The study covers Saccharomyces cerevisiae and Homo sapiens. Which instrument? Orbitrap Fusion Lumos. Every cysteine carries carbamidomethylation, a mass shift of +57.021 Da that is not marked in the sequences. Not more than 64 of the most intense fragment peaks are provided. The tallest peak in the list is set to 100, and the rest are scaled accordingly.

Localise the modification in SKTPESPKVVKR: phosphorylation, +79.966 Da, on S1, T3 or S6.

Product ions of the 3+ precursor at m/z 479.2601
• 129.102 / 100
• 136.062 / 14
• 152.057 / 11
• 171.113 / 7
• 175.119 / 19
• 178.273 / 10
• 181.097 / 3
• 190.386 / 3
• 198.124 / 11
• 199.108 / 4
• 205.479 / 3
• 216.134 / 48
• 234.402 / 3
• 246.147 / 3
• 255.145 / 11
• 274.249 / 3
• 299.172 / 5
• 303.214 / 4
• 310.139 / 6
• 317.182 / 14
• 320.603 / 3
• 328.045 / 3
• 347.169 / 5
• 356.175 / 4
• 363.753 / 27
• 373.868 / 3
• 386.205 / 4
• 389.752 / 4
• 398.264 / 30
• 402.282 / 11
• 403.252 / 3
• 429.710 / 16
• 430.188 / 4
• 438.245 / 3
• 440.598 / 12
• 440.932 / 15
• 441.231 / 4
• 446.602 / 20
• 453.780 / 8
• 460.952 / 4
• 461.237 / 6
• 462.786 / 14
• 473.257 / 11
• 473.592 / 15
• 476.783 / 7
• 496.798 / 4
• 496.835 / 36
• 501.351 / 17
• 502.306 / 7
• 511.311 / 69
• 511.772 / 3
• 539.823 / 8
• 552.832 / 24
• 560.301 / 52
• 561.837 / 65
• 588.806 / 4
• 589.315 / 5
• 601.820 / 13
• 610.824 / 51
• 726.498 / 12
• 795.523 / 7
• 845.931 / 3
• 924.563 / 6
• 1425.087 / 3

The assignment to S6 agrees with b3 at 317.182, y8(2+) at 511.772 and y9(2+) at 560.301, while the assignment to T3 does not. The observation of b2 at 216.134, y9(2+) at 560.301 and y10(2+) at 610.824 is consistent with S6 and inconsistent with S1. The modification sits at S6, so the peptide is SKTPES(ph)PKVVKR.

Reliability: confident, 99%
Ion assignments: 175.119 -> y1, 198.124 -> b2-H2O, 199.108 -> b2-NH3, 216.134 -> b2, 299.172 -> b3-H2O, 303.214 -> y2, 317.182 -> b3, 363.753 -> y6(2+), 373.868 -> y9(3+), 398.264 -> y7-H3PO4(2+), 402.282 -> y3, 438.245 -> y7-H2O(2+), 446.602 -> precursor-H3PO4(3+), 462.786 -> y8-H3PO4(2+), 473.257 -> precursor-H2O(3+), 473.592 -> precursor-H2O(3+) 13C, 501.351 -> y4, 511.311 -> y9-H3PO4(2+), 511.772 -> y8(2+), 560.301 -> y9(2+), 561.837 -> y10-H3PO4(2+), 601.820 -> y10-H2O(2+), 610.824 -> y10(2+), 726.498 -> y6, 795.523 -> y7-H3PO4, 924.563 -> y8-H3PO4